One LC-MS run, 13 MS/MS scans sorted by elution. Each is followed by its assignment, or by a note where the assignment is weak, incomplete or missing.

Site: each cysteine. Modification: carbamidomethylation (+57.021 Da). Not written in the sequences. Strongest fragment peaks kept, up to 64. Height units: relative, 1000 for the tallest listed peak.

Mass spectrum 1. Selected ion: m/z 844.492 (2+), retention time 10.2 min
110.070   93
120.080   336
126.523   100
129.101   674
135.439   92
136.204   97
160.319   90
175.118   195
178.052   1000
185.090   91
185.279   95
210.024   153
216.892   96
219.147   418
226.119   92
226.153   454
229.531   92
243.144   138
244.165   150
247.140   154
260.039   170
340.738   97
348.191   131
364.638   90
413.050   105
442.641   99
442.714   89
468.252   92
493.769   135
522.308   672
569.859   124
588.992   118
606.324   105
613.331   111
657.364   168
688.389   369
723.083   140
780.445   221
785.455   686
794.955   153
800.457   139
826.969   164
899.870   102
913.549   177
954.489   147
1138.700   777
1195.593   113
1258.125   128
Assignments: y10 = 1138.700; y7 = 785.455; y1-H2O = 129.101; a2 = 219.147; imm F = 120.080; y8 = 913.549; b2 = 247.140; y14^2+ = 794.955; b3 = 348.191; y10^2+ = 569.859
Peptide: VFTTTPKKPNSALRK
Confidence: 90%
Modifications: none; From protein: Small ribosomal subunit protein uS12 (rpsL, P0A4A3); Residues whose order the peaks leave open: P6-K7, P9-K15

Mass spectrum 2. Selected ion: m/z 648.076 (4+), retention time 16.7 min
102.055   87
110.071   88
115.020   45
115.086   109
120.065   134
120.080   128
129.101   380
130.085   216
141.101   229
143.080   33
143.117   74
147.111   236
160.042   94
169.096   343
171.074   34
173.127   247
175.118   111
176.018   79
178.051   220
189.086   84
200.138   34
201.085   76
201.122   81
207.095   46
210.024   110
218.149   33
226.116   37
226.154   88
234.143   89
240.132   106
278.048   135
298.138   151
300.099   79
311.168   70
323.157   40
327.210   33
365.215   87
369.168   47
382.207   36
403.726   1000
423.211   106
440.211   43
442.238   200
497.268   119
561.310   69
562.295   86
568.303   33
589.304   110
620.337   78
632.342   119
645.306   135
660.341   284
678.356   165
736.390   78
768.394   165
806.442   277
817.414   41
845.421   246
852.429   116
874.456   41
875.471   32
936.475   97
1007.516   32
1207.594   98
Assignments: y1-H2O = 129.101; a2 = 173.127; b16^2+ = 845.421; y1 = 147.111; y1-NH3 = 130.085; y7-NH3^2+ = 442.238; imm F = 120.080; b6 = 589.304; imm E = 102.055; b2 = 201.122; y4 = 561.310; b8 = 817.414
Peptide: SIPGFSDLAAVWDSRSPLEWDLK
Confidence: 45%
Runners-up: something else, probability 55%

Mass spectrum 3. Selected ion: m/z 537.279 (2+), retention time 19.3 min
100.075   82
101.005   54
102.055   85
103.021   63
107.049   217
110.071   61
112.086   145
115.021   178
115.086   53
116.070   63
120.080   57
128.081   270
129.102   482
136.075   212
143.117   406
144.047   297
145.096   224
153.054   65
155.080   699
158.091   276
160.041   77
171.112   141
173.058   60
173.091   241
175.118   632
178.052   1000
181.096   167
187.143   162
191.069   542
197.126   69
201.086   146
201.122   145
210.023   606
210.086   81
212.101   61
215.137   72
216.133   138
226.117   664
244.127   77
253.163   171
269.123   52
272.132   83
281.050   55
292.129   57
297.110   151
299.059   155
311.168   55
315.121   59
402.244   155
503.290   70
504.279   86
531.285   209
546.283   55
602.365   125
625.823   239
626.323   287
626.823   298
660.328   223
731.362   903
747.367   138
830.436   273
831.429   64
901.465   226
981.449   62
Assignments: y6 = 731.362; b2-H2O = 155.080; b3-H2O = 226.117; y1 = 175.118; y1-NH3 = 158.091; y7 = 830.436; b2 = 173.091; y8 = 901.465; a2 = 145.096; y5 = 660.328; y4 = 531.285; y3 = 402.244; imm R-NH3 = 112.086; a3 = 216.133; imm E = 102.055; y2-NH3 = 272.132; b3 = 244.127
Peptide: ATAVAEELNR
Confidence: 99%
Modifications: none; From protein: Probable cytosol aminopeptidase (pepA, Q9S2Q7); Residues whose order the peaks leave open: A1-T2, L8-N9

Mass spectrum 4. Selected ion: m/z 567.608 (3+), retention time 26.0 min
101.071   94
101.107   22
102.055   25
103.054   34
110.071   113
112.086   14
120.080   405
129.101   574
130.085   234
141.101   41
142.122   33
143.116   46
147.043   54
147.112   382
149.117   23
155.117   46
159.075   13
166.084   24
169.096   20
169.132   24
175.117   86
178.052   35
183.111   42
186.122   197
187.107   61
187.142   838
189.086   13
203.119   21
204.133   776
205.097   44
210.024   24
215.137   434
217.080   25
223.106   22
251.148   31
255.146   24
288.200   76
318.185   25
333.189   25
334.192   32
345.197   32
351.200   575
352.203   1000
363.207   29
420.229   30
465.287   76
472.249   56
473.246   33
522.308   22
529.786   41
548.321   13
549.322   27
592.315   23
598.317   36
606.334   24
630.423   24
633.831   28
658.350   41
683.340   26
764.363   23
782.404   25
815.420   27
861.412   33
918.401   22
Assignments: imm H = 110.071; y1 = 175.117; y2 = 288.200; y6 = 658.350; y9^2+ = 529.786; y10^2+ = 598.317; y8^2+ = 473.246; y11^2+ = 633.831; a1 = 102.055; imm R-NH3 = 112.086; a2 = 159.075
Peptide: EGTM(+15.99)AHLRMPSGEIR
Confidence: 90%
Modifications: oxidation on M4; From protein: Large ribosomal subunit protein uL2 (rplB, Q9L0D7); Residues whose order the peaks leave open: E1-M4, R8-M9, P10-E13

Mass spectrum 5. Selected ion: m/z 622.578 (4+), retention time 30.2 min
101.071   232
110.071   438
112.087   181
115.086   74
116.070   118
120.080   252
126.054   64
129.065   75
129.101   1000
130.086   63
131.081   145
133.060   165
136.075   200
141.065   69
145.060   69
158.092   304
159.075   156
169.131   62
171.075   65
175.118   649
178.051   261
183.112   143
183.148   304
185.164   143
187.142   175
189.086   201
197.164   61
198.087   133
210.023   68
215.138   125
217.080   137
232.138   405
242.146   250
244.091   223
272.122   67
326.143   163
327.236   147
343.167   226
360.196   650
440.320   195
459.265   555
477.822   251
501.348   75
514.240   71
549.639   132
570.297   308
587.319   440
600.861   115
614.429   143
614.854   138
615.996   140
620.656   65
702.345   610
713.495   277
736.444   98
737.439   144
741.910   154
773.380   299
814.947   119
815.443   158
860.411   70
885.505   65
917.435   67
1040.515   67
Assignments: y3 = 360.196; y1 = 175.118; y6 = 702.345; y4 = 459.265; y5 = 587.319; y2 = 232.138; y5-NH3 = 570.297; y1-NH3 = 158.092; y7 = 773.380; imm Q = 101.071; y3-NH3 = 343.167; DQ internal = 244.091; b4 = 440.320; imm R-NH3 = 112.087; IT-CO internal = 187.142; SA internal = 159.075; b14-NH3^2+ = 741.910; b3 = 327.236; SA-CO internal = 131.081; b11^2+ = 614.854; IT internal = 215.138; GA internal = 129.065; y11-H2O^2+ = 514.240; y8 = 860.411; GS internal = 145.060; SA-H2O internal = 141.065; y9 = 917.435; VDG internal = 272.122
Peptide: KVVITKDETTIVDGAGSADQVQGR
Confidence: 99%
Modifications: none; From protein: Chaperonin GroEL 2 (groEL2, Q9KXU5); Residues whose order the peaks leave open: K1-V3, T5-I11, V12-A15

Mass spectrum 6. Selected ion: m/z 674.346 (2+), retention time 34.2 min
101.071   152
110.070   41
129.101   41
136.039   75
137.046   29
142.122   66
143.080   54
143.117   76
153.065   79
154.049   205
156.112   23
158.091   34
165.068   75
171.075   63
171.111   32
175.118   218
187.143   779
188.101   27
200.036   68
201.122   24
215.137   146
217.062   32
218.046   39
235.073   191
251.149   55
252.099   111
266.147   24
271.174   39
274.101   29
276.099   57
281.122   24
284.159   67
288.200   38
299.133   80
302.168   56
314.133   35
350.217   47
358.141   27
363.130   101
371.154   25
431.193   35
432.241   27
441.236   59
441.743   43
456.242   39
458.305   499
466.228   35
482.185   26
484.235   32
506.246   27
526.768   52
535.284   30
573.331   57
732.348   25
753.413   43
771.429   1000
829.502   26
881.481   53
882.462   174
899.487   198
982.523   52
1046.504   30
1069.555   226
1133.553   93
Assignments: y7 = 771.429; a2 = 187.143; y4 = 458.305; y10-CH4SO = 1069.555; y1 = 175.118; y8 = 899.487; SM(+15.99) internal = 235.073; y8-NH3 = 882.462; imm Q = 101.071; b2 = 215.137; SM(+15.99)Q internal = 363.130; y10 = 1133.553; GL-CO internal = 143.117; b3-H2O = 284.159; y5 = 573.331; M(+15.99)Q internal = 276.099; b3 = 302.168; y8-H2O = 881.481; y9-CH4SO = 982.523; y7-H2O = 753.413; y2-NH3 = 271.174; y2 = 288.200; PTD internal = 314.133; b4-H2O = 431.193; y1-NH3 = 158.091; SM(+15.99)-H2O internal = 217.062; GL internal = 171.111; PTDGL internal = 484.235; TDG internal = 274.101; PTDG internal = 371.154; IS internal = 201.122
Peptide: TISM(+15.99)QPTDGLIR
Confidence: 99%
Modifications: oxidation on M4; From protein: ATP synthase subunit beta (atpD, P0A300); Residues whose order the peaks leave open: T1-I2, P6-T7, G9-L10

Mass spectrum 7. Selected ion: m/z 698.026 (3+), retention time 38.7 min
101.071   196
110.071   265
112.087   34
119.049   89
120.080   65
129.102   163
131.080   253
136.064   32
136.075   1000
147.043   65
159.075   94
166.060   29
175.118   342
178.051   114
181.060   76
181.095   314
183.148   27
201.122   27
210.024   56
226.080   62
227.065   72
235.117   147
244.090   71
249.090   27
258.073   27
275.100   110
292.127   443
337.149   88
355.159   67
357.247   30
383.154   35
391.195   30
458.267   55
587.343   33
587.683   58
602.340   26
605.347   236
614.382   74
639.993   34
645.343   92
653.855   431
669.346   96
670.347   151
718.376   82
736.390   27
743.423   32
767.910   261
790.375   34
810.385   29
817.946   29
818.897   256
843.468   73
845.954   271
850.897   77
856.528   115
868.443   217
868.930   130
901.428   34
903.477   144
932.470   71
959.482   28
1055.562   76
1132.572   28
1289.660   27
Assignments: y10^2+ = 653.855; y1 = 175.118; y14^2+ = 845.954; imm H = 110.071; y12^2+ = 767.910; a2 = 131.080; imm Q = 101.071; b2 = 159.075; y10-NH3^2+ = 645.343; y11^2+ = 718.376; y8-NH3 = 1055.562; imm R-NH3 = 112.087; b17^2+ = 959.482
Peptide: SAQDGVVEPHQMQQLIRR
Confidence: 90%
Modifications: none; From protein: Ribonuclease J (rnj, O86842); Residues whose order the peaks leave open: S1-A2, Q3-D4, G5-V6, P9-R17

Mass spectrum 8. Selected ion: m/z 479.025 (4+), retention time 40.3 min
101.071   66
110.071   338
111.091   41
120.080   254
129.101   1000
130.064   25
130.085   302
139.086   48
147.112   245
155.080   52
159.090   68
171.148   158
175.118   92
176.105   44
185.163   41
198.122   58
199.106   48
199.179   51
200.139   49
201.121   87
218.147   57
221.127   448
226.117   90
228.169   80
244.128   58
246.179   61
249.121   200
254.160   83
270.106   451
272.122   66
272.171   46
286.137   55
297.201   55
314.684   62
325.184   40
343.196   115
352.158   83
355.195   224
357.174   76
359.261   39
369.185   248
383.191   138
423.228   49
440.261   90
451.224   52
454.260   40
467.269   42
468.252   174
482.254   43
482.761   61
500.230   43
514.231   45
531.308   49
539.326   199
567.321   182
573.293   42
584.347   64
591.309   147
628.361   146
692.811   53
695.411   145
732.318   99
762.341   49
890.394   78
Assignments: y1-H2O = 129.101; PGD internal = 270.106; a2 = 221.127; y1-NH3 = 130.085; imm F = 120.080; DPR internal = 369.185; y1 = 147.112; b2 = 249.121; PRDVV internal = 567.321; PRDV internal = 468.252; b5 = 591.309; y6 = 628.361; PRDVVK internal = 695.411; PGDI internal = 383.191; VKD internal = 343.196; y2-H2O = 228.169; y6^2+ = 314.684; y2 = 246.179; GDI internal = 286.137; y5 = 531.308; PGDIV internal = 482.254; b5-H2O = 573.293; y3 = 359.261
Peptide: TFVKDPRDVVKPGDIVK
Confidence: 90%
Modifications: none; From protein: Transcriptional accessory protein (SCO6743, Q9X7P9); Residues whose order the peaks leave open: T1-F2, V3-D5, P6-K11, G13-D14

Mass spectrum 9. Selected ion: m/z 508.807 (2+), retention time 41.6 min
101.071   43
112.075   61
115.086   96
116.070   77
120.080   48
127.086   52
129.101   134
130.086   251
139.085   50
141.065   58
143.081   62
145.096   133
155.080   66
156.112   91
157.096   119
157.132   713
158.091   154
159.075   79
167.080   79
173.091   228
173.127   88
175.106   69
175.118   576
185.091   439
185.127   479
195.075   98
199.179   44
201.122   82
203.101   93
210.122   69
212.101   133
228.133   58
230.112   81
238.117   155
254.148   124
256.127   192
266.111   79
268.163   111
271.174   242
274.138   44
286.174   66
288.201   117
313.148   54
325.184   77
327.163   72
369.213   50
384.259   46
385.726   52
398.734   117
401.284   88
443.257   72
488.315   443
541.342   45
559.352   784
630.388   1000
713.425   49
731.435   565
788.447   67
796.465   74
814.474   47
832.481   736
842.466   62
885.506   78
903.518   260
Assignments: y6 = 630.388; y5 = 559.352; y8 = 832.481; a2 = 157.132; y1 = 175.118; y7 = 731.435; b2 = 185.127; y4 = 488.315; TT-H2O internal = 185.091; y9 = 903.518; y2-NH3 = 271.174; AT internal = 173.091; ATT-H2O internal = 256.127; y1-NH3 = 158.091; AT-CO internal = 145.096; AAS-H2O internal = 212.101; y2 = 288.201; b3-H2O = 268.163; AA-CO internal = 115.086; TT internal = 203.101; SI-CO internal = 173.127; y3 = 401.284; SI internal = 201.122; AAS internal = 230.112; AS internal = 159.075; y9-H2O = 885.506; y9-H2O^2+ = 443.257; TT-CO internal = 175.106; AT-H2O internal = 155.080; b3 = 286.174; AA internal = 143.081; AS-H2O internal = 141.065; b4-H2O = 369.213; y7-H2O = 713.425; y8-H2O = 814.474; y3-NH3 = 384.259; y5-H2O = 541.342; ATT internal = 274.138
Peptide: LATTAASILR
Confidence: 99%
Modifications: none; From protein: Large ribosomal subunit protein uL13 (rplM, Q53874); Residues whose order the peaks leave open: none

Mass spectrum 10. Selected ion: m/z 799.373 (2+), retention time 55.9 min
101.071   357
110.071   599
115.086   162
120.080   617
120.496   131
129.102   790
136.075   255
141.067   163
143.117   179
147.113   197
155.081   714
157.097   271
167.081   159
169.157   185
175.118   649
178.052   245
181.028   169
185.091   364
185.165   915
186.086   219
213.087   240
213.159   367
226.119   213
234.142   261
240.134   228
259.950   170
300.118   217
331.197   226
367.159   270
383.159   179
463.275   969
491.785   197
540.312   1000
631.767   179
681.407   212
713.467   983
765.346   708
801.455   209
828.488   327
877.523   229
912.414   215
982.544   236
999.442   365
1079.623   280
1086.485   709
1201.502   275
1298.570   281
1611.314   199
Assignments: a2 = 185.165; y9 = 1086.485; y6 = 765.346; y1 = 175.118; imm F = 120.080; b2 = 213.159; y8 = 999.442; y11 = 1298.570; y10 = 1201.502; SPD internal = 300.118; y7 = 912.414
Peptide: LVSPDSSFTSEWSR
Confidence: 99%
Modifications: none; From protein: Secreted protein (SCO5728, O86647); Residues whose order the peaks leave open: L1-V2, T9-S13

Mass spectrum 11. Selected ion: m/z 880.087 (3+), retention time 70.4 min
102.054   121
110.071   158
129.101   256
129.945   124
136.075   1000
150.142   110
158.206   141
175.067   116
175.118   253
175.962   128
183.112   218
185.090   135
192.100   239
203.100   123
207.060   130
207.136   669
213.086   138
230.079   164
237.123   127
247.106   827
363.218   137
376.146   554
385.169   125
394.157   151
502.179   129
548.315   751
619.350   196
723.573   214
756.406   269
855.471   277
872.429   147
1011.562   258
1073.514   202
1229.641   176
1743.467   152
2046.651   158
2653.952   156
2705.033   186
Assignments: imm Y = 136.075; b2-H2O = 247.106; y4 = 548.315; b3-H2O = 376.146; y7 = 855.471; y6 = 756.406; y9 = 1011.562; y1 = 175.118; y21^2+ = 1073.514; y5 = 619.350; y11 = 1229.641; imm H = 110.071; b3 = 394.157; y16-NH3^2+ = 872.429; PS internal = 185.090; a2 = 237.123; PTAD internal = 385.169; imm E = 102.054
Peptide: YTEVSGGPSPTADFSMGVVHAPYLR
Confidence: 90%
Modifications: none; From protein: Secreted protein (SCO3582, Q9X935); Residues whose order the peaks leave open: Y1-E3, S5-F14, S15-M16, G17-V18, P22-L24

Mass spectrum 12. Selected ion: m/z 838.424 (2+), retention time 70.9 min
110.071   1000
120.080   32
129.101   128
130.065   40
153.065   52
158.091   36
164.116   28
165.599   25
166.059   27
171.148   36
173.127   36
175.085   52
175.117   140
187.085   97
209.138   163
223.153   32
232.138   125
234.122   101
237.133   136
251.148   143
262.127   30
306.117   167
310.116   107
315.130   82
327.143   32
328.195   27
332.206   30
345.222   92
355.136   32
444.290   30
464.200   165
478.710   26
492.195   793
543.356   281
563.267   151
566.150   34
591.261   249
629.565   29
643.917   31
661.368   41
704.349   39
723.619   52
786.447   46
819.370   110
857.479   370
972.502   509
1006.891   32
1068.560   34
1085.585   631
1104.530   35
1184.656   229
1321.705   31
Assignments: imm H = 110.071; y9 = 1085.585; y8 = 972.502; b6 = 591.261; a6 = 563.267; y1 = 175.117; b7 = 704.349; y1-NH3 = 158.091; y9-NH3 = 1068.560
Peptide: (+42.01)-ASTSTTIRSHSSSRR
Confidence: 60%
Runners-up: something else, probability 40%

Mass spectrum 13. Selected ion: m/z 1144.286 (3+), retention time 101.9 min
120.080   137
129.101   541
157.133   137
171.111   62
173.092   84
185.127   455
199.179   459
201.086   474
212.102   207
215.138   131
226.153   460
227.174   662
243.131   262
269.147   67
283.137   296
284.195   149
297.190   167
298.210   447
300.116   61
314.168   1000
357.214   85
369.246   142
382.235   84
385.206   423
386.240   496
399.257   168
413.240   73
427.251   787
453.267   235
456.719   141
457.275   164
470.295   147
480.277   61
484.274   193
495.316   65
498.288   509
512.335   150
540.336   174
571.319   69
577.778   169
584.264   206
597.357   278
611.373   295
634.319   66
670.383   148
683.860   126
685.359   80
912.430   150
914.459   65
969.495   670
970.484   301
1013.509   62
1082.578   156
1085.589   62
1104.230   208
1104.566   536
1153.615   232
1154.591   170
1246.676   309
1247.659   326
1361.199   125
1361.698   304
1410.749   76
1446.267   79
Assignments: LAE internal = 314.168; b4 = 427.251; y10 = 969.495; b2 = 227.174; y4 = 386.240; a2 = 199.179; b3 = 298.210; AELA internal = 385.206; y25^2+ = 1246.676; y27^2+ isotope = 1361.698; PNA internal = 283.137; b6 = 611.373; y12 = 1153.615; PSDVNA internal = 584.264; b5 = 540.336; a4 = 399.257; APK internal = 297.190; y5 = 457.275; y11 = 1082.578; LAV internal = 284.195; y7 = 670.383; imm F = 120.080; y27^2+ = 1361.199; y29^2+ = 1446.267; y28^2+ = 1410.749; ELAV internal = 413.240; y6 = 571.319; PSD internal = 300.116
Peptide: ILAELAVNDPNAFAALVEVAQKALPSDVNAPKAA
Confidence: 90%
Modifications: none; From protein: Large ribosomal subunit protein bL20 (rplT, O88058); Residues whose order the peaks leave open: N8-D9, P10-K22, P25-D27, P31-A34

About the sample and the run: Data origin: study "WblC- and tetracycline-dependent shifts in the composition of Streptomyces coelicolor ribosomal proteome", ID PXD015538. Origin (species): Streptomyces coelicolor A3(2). The study tests whether the antibiotic-responsive transcription factor WblC (WhiB7) changes the protein composition of ribosomes during tetracycline stress in Streptomyces coelicolor. 70S ribosome fractions from untreated wild type, tetracycline-treated wild type and tetracycline-treated ΔwblC cells were compared by label-free quantitative proteomics. Experimental condition: strain: A3(2); material: 70S ribosome fraction; genotype: wild type; treatment: untreated. enzyme=trypsin. The spectra come from Q Exactive, and fragmentation was by HCD.